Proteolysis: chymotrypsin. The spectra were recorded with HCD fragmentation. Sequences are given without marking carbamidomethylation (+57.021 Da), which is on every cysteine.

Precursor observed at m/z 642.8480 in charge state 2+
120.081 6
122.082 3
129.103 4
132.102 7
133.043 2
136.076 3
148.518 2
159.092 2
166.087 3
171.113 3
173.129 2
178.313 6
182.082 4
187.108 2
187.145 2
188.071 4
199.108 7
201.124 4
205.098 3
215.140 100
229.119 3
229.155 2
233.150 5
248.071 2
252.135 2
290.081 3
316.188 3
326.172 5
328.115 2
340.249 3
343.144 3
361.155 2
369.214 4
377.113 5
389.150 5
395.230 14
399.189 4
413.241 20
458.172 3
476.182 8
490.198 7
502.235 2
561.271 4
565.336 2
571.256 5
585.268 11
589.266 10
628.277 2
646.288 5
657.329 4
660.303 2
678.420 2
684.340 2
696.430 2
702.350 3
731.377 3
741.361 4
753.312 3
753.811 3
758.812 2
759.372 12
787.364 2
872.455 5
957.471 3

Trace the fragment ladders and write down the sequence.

The precursor appears at m/z 642.8480 with charge 2+; its neutral mass is 1283.681 Da.

y series, C-terminal residue first, counted from water plus a proton (19.018):
y2 215.140: +196.122 = a gap that may be P + V (this step gives no order)
y3 316.188: +101.048 = T
y4 413.241: +97.053 = P
y 696.430: +283.189 = a gap of unknown composition
Subtract the last y ion from the whole peptide (MH+): 588.26 = a gap of unknown composition

b-ion ladder, read starting at the N-terminus, from a single proton (1.007):
b2 201.124: +200.117 = a gap that may be L/I + S, or T + V (this step gives no order)
b3 361.155: +160.031 = C(+57.02)
b4 490.198: +129.043 = E
b5 589.266: +99.068 = V
b6 702.350: +113.084 = L/I
b7 759.372: +57.022 = G
b8 872.455: +113.083 = L/I

Reading, N- to C-terminus: [200.117 Da]CEVLGLPT[196.122 Da] (unresolved stretches are given as masses). L = Leu or Ile.

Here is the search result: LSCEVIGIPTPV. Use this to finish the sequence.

- LS: calculated 200.116, observed 200.117
- PV: calculated 196.121, observed 196.122
The whole peptide comes to 1283.680 Da, against 1283.681 measured.

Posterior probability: 0.99
Annotation: 133.043 (imm C(cam)); 171.113 (internal IG); 173.129 (a2); 199.108 (internal PT); 201.124 (b2); 215.140 (y2); 229.119 (internal EV); 248.071 (internal SC); 290.081 (internal CE); 316.188 (y3); 343.144 (b3-18); 361.155 (b3); 369.214 (internal GIPT); 377.113 (internal SCE); 389.150 (internal CEV); 395.230 (y4-18); 413.241 (y4); 476.182 (internal SCEV); 490.198 (b4); 502.235 (internal CEVI); 561.271 (a5); 565.336 (y6-18); 571.256 (b5-18); 589.266 (b5); 678.420 (y7-18); 684.340 (b6-18); 696.430 (y7); 702.350 (b6); 731.377 (a7); 741.361 (b7-18); 759.372 (b7); 872.455 (b8)